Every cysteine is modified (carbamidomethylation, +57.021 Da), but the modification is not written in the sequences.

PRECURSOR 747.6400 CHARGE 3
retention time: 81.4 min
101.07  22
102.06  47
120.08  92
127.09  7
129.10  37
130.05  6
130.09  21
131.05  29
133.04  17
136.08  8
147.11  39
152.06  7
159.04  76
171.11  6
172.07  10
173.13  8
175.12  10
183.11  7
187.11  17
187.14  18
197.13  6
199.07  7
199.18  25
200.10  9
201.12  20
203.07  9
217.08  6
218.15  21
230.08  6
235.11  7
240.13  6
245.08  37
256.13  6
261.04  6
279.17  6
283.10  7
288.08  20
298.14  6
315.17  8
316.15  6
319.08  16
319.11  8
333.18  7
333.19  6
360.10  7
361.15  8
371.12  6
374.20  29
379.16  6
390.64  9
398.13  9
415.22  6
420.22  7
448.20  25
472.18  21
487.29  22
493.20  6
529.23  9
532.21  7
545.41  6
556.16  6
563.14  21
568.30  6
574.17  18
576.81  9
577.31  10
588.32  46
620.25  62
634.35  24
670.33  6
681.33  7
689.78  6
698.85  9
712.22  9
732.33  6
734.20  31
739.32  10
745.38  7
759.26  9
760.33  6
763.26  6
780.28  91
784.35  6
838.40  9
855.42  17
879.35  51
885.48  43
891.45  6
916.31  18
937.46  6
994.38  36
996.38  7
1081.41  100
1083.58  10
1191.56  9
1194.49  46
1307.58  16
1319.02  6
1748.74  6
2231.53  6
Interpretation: [Carbamyl]-DEDGNCSLIISDVCGDDDAK
Match confidence: firm, 99%
Not ruled out: none close
Cleavages seen: 15 of 19
Observed mass: 2239.898 Da
Order not fixed by the main ion series: D3-N5, S7-L8, G15-D16
Identified fragments: imm. E 102.06, y1-H2O 129.10, y1-NH3 130.09, a1 131.05, imm. C(cam) 133.04, y1 147.11, b1 159.04, internal-GN 172.07, y2-NH3 201.12, internal-SD 203.07, internal-ED-CO 217.08, y2 218.15, internal-ED 245.08, b2 288.08, y3-H2O 315.17, y3-NH3 316.15, y3 333.18, internal-CSL 361.15, y7++ 390.64, internal-ISDV 415.22, y4 448.20, b5-H2O 556.16, b5 574.17, y6 620.25, b6 734.20, y7-NH3 763.26, y7 780.28, y8 879.35, b8-H2O 916.31, y9 994.38, y10 1081.41, y11 1194.49, y12 1307.58

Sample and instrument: The sample was obtained from Homo sapiens. Tissue lysis, tryptic digestion, phosphopeptide enrichment, LC-MS/MS on a Q Exactive. Method used for fragmentation: HCD.